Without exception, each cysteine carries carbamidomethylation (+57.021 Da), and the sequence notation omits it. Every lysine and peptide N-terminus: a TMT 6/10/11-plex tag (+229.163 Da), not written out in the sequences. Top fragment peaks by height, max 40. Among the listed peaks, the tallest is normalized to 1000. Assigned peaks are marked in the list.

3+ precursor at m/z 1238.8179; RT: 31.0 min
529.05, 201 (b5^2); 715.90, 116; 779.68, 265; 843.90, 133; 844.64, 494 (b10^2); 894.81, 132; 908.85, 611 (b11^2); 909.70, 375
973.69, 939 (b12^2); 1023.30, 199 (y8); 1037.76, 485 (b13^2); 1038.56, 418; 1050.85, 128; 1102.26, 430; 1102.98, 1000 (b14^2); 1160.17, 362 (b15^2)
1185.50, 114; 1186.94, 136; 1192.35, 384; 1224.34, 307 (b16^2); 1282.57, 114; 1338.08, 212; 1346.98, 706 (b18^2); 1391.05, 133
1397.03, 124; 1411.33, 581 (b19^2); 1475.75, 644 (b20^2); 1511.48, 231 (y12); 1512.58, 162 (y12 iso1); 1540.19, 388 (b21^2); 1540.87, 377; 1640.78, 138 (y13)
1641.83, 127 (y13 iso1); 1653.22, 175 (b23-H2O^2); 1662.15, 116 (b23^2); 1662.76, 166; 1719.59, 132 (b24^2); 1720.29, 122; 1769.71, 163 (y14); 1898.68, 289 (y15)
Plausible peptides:
- KNEPEDEEEEEEEEDEDEEEEDEDEE, 99%
Elemental formula: C141[13C]8H218N30[15N]2O78
Calculated monoisotopic mass: 3713.4285 Da
Error: +0.9 ppm
Backbone bonds with an ion: 14 of 25
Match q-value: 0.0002
Protein: High mobility group protein B2 (HMGB2, P26583)
Protein positions: 184-209
Protein's organism: Homo sapiens
Measured neutral mass: 3713.432 Da

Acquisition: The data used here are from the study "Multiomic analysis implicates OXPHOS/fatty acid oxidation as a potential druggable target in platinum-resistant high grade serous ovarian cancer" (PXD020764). Material from Homo sapiens was analysed. Recorded for this sample: material: cells; health: high grade serous ovarian cancer; extract: acetyl-lysine peptide enrichment (acetylome); multiplexed conditions: cell line pairs (platinum-sensitive and resistant), carboplatin 8 h, 24 h or vehicle, plus bridge channel. Digested with trypsin. MS2 spectra: CID, acquired on Orbitrap Fusion. Fragment tolerance: 0.5 m/z.